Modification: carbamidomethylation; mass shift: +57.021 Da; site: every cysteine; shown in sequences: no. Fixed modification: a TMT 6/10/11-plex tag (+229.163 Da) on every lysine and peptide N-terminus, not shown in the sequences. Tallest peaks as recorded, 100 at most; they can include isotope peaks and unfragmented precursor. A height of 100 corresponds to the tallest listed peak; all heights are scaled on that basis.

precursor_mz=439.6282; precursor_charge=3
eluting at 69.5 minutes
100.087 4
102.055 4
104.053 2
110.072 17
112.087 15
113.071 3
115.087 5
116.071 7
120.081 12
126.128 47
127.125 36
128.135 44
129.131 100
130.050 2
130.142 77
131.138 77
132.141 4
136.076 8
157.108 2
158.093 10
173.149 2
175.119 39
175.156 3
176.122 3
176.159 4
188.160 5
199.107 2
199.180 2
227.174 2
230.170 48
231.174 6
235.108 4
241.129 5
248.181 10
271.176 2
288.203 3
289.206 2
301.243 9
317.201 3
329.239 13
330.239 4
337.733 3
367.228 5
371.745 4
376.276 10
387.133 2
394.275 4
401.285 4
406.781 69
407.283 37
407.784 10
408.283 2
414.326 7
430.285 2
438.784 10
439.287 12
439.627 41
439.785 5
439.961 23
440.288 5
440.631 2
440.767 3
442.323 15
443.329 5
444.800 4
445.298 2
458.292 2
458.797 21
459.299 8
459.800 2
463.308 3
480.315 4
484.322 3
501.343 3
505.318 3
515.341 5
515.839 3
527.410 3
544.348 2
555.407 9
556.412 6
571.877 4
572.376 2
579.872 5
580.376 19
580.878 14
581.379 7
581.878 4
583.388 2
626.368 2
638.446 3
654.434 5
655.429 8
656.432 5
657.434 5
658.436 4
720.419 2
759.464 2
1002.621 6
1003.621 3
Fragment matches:
mz,ion
175.119,y1 +R
288.203,y2 +L
401.285,y3 +I
317.201,b1 +S
337.733,b2^2 +K
394.275,b3^2 +I
458.797,b4^2 +E
515.341,b5^2 +I
571.877,b6^2 +L
157.108,y1-H2O
158.093,y1-NH3
271.176,y2-NH3
439.627,p^3
102.055,imm(E)
112.087,imm(R-NH3)
230.170,cleaved tag
126.128,tag reporter
127.125,tag reporter
128.135,tag reporter
129.131,tag reporter
130.142,tag reporter
131.138,tag reporter
132.141,tag reporter isotope
176.122,y1 isotope
231.174,cleaved tag isotope
439.961,p^3 isotope
459.299,b4^2 isotope
459.800,b4^2 2nd isotope
515.839,b5^2 isotope
572.376,b6^2 isotope
Interpretation: SKIEILR [99%]
PTMs: only the fixed ones
Theoretical neutral mass: 1315.8593 Da
Precursor mass error: +2.6 ppm
Cleavages seen: 6 of 6
Neutral mass: 1315.863 Da
Order not fixed by the main ion series: none

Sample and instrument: Organism(s): Canis lupus familiaris. Sample details: material: blood plasma. Digestion enzyme: trypsin. The instrument was Q Exactive Plus.